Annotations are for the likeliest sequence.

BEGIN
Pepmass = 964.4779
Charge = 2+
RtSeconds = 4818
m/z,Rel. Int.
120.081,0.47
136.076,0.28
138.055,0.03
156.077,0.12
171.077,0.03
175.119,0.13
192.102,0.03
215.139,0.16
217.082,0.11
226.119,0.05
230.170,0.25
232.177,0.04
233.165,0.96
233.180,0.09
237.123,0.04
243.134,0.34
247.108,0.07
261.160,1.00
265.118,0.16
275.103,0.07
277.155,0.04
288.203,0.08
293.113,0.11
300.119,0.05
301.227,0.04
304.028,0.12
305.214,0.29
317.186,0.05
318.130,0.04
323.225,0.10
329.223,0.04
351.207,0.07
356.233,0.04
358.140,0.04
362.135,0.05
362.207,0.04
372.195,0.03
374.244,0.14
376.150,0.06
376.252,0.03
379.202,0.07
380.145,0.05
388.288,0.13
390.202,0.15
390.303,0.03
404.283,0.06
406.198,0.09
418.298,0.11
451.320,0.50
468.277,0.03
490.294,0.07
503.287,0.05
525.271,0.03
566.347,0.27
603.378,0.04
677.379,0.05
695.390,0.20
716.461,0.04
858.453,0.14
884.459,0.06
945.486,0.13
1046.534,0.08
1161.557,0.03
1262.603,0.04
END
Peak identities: 451.320 = y1 +K[+304.2071], 566.347 = y2 +D, 695.390 = y3 +E, 858.453 = y4 +Y, 945.486 = y5 +S, 1046.534 = y6 +T, 1161.557 = y7 +D, 1262.603 = y8 +T, 261.160 = b2 +LF, 374.244 = b3 +L, 503.287 = b4 +E, 677.379 = y3-H2O, 356.233 = b3-H2O, 233.165 = a2, 215.139 = int(LE-CO), 217.082 = int(TD), 237.123 = int(YT-CO), 243.134 = int(LE), 247.108 = int(YT-H2O), 265.118 = int(YT), 275.103 = int(EY-H2O), 293.113 = int(EY), 300.119 = int(TDT-H2O), 318.130 = int(TDT), 362.135 = int(YTD-H2O), 372.195 = int(FLE-H2O), 380.145 = int(YTD), 390.202 = int(FLE), 406.198 = int(LEY), 120.081 = imm. F, 136.076 = imm. Y, 305.214 = whole tag
Best match: LFLEYTDTSYEDK[+304.2071]
Certainty: 99%
PTMs: a TMTpro tag on K13; Formula: C82[13C]7H131N15[15N]2O30; Mass error: -0.6 ppm; Explained intensity: 74%; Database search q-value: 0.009

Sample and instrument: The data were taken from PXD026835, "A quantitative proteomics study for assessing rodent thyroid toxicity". Taxon: Rattus norvegicus. Recorded for this sample: strain: Wistar (RjHan:WI), male; material: liver; fraction: 2. Digestion of the proteins employed trypsin. Note that the data were acquired on Q Exactive HF with HCD fragmentation.